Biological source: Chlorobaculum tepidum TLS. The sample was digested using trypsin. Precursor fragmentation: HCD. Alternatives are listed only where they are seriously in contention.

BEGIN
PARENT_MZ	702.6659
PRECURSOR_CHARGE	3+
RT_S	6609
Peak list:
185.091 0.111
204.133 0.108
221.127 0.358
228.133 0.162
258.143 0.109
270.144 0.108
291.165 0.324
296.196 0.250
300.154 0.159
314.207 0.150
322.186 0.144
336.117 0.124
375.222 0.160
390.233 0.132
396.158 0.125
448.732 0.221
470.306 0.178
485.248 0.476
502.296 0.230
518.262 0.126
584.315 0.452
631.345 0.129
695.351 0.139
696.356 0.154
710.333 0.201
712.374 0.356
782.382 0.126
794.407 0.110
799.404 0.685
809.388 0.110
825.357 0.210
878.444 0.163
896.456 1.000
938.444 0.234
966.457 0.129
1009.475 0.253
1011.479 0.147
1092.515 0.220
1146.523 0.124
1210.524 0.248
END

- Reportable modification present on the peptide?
  Yes, namely oxidation on M4.

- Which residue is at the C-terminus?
  R, that is, arginine.

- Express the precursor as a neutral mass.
  Take the m/z, subtract 1.00728, multiply what remains by 3, and you get 2104.976 Da.

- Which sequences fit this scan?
  1. LKEM(+15.99)LYGDEDPSQVYFR 0.99

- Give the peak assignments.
  322.186 → y2
485.248 → y3
584.315 → y4
712.374 → y5
799.404 → y6
896.456 → y7
448.732 → y7 2+
1011.479 → y8
518.262 → b4
631.345 → b5
794.407 → b6
966.457 → b8
1210.524 → b10
695.351 → y5-NH3
782.382 → y6-NH3
878.444 → y7-H2O
1146.523 → b10-CH4SO
185.091 → int PS
228.133 → int QV
258.143 → int KE
336.117 → int YGD

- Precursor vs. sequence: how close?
  Since the calculated m/z is 702.6665, the error works out to -0.8 ppm.